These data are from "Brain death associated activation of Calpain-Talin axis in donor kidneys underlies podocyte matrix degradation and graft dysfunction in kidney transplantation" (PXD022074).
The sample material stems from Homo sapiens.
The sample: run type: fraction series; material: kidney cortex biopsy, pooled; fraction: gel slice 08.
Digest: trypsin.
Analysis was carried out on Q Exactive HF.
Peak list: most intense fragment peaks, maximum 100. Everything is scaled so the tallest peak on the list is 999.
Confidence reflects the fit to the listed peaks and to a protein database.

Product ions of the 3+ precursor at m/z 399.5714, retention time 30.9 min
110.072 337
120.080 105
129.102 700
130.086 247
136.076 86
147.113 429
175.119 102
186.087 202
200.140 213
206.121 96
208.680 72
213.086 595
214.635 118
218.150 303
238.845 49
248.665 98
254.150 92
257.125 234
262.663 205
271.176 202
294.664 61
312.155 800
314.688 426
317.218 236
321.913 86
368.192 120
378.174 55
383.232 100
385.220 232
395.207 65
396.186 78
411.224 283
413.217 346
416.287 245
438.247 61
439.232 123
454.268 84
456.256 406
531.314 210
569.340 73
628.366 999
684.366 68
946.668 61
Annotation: 147.113 [y1], 218.150 [y2], 317.218 [y3], 416.287 [y4], 531.314 [y5], 628.366 [y6], 314.688 [y6^2], 200.140 [b2], 385.220 [b4], 456.256 [b5], 569.340 [b6], 129.102 [y1-H2O], 130.086 [y1-NH3], 120.080 [b3-H2O^2], 368.192 [b4-NH3], 438.247 [b5-H2O], 439.232 [b5-NH3], 186.087 [internal GQ], 213.086 [internal PD], 257.125 [internal GQA], 312.155 [internal PDV], 411.224 [internal PDVV]
Best match: AKGQALPDVVAK
Confidence in the match: 99%
PTMs: none
Precursor mass error: -0.1 ppm
Bonds covered: 9 of 11
Precursor neutral mass: 1195.692 Da